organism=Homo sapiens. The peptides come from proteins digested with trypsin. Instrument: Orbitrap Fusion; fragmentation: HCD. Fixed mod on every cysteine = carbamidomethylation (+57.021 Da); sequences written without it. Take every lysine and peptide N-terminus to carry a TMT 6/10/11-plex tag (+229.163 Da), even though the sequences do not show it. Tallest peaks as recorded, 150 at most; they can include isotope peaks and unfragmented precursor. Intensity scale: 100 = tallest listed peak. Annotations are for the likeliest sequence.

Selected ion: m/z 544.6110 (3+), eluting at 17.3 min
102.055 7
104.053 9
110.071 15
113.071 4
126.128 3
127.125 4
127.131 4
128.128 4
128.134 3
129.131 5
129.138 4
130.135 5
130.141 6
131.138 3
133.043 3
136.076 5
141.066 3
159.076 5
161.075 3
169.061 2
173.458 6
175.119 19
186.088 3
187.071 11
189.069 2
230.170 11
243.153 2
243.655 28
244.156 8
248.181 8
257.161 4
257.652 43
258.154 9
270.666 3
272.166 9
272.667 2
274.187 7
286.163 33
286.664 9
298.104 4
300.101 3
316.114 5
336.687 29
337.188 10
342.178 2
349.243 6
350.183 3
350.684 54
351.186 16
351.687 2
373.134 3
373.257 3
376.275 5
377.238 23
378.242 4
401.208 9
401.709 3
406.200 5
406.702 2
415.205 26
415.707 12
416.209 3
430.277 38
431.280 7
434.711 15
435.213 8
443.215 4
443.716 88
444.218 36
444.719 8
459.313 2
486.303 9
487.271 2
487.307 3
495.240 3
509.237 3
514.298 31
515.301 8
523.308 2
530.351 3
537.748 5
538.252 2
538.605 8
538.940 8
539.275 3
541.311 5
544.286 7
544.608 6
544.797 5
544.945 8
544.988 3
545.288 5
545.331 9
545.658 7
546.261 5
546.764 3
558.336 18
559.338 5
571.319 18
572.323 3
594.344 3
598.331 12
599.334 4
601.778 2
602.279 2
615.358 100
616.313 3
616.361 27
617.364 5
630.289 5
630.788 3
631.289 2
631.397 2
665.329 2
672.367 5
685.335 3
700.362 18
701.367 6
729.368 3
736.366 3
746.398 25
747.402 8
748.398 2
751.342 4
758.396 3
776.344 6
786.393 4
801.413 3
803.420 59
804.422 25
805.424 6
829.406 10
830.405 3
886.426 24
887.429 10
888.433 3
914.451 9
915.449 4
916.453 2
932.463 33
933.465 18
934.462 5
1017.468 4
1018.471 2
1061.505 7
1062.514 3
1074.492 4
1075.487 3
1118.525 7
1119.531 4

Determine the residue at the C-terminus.
It is arginine (R).

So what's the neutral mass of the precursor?
The neutral mass is 1630.811 Da, from (m/z − 1.00728) × 3.

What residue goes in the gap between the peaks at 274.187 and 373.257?
The gap comes to 99.070. The residue that fits is valine (V), residue mass 99.068.

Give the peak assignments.
y1 +R at 175.119; y2 +V at 274.187; y3 +V at 373.257; y4 +G at 430.277; y5 +Q at 558.336; y6 +G at 615.358; y7 +M at 746.398; y8 +G at 803.420; y9 +E at 932.463; y10 +E at 1061.505; y11 +G at 1118.525; b1 +F at 377.238; b2 +H at 514.298; b2²⁺ at 257.652; b3 +G at 571.319; b3²⁺ at 286.163; b4 +E at 700.362; b4²⁺ at 350.684; b5 +E at 829.406; b5²⁺ at 415.205; b6 +G at 886.426; b6²⁺ at 443.716; b7 +M at 1017.468; b7²⁺ at 509.237; b8 +G at 1074.492; b8²⁺ at 537.748; b9²⁺ +Q at 601.778; b10²⁺ +G at 630.289; y2-NH3 at 257.161; y5-NH3 at 541.311; y6-NH3 at 598.331; y8-NH3 at 786.393; y9-H2O at 914.451; b5-H2O²⁺ at 406.200; b6-H2O²⁺ at 434.711; a1 at 349.243; a2 at 486.303; a4 at 672.367; a5 at 801.413; precursor-H2O³⁺ at 538.605; precursor³⁺ at 544.608; int GE-CO at 159.076; int GM-CO at 161.075; int GE-H2O at 169.061; int GQ at 186.088; int GE at 187.071; int GM at 189.069; int GEE-H2O at 298.104; int GEE at 316.114; int GQGV at 342.178; int GEEG at 373.134; Imm-E at 102.055; Imm-M at 104.053; Imm-H at 110.071; intact tag at 230.170; reporter at 126.128; reporter at 127.125; reporter at 127.131; reporter at 128.128; reporter at 128.134; reporter at 129.131; reporter at 129.138; reporter at 130.135; reporter at 130.141; reporter at 131.138; b2²⁺ 13C at 258.154; b3²⁺ 13C at 286.664; b4²⁺ 13C at 351.186; b4²⁺ 13C2 at 351.687; b1 13C at 378.242; b5-H2O²⁺ 13C at 406.702; b5²⁺ 13C at 415.707; b5²⁺ 13C2 at 416.209; y4 13C at 431.280; b6-H2O²⁺ 13C at 435.213; b6²⁺ 13C at 444.218; b6²⁺ 13C2 at 444.719; a2 13C at 487.307; b2 13C at 515.301; b8²⁺ 13C at 538.252; precursor-H2O³⁺ 13C at 538.940; precursor-H2O³⁺ 13C2 at 539.275; precursor³⁺ 13C at 544.945; y5 13C at 559.338; b3 13C at 572.323; y6-NH3 13C at 599.334; b9²⁺ 13C at 602.279; y6 13C at 616.361; y6 13C2 at 617.364; b10²⁺ 13C at 630.788; b10²⁺ 13C2 at 631.289; b4 13C at 701.367; y7 13C at 747.402; y8 13C at 804.422; y8 13C2 at 805.424; b5 13C at 830.405; b6 13C at 887.429; b6 13C2 at 888.433; y9-H2O 13C at 915.449; y9-H2O 13C2 at 916.453; y9 13C at 933.465; y9 13C2 at 934.462; b7 13C at 1018.471; y10 13C at 1062.514; b8 13C at 1075.487; y11 13C at 1119.531

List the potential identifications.
FHGEEGMGQGVVR
Posterior probability: 99%

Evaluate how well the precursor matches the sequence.
That is an error of +1.4 ppm, since the calculated m/z is 544.6102.

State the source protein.
E3 ubiquitin-protein ligase HACE1 (HACE1, Q8IYU2), residues 586 to 598.

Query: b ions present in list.
b1, b2, b3, b4, b5, b6, b7, b8, b9 and b10.